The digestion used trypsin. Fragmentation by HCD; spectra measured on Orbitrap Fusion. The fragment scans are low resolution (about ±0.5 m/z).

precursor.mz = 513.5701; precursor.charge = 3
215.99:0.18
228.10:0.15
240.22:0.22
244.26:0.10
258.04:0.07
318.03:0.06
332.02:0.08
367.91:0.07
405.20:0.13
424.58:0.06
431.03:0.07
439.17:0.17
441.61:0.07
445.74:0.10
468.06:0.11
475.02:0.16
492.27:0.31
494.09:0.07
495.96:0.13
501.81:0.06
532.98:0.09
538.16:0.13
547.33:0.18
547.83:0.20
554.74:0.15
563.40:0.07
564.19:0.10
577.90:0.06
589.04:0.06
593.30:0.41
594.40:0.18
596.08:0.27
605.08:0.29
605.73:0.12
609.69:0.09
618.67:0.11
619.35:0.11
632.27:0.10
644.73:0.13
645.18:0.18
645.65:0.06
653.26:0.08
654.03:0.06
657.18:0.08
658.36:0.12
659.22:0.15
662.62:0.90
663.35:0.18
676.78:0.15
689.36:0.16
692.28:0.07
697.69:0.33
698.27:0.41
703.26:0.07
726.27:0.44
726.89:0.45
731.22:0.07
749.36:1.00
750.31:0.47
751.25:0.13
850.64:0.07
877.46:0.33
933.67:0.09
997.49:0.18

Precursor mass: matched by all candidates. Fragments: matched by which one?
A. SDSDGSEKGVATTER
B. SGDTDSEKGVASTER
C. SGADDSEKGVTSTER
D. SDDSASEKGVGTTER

Option C.

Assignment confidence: 99%
Ion assignments: 749.36 (y7), 662.62 (y12++), 750.31 (y7 13C), 726.27 (y14++), 698.27 (y13++), 593.30 (y5), 877.46 (y8), 492.27 (y4), 605.08 (y11++), 594.40 (y5 13C), 547.33 (y10++), 215.99 (b3), 439.17 (y8++), 405.20 (y3), 692.28 (y6)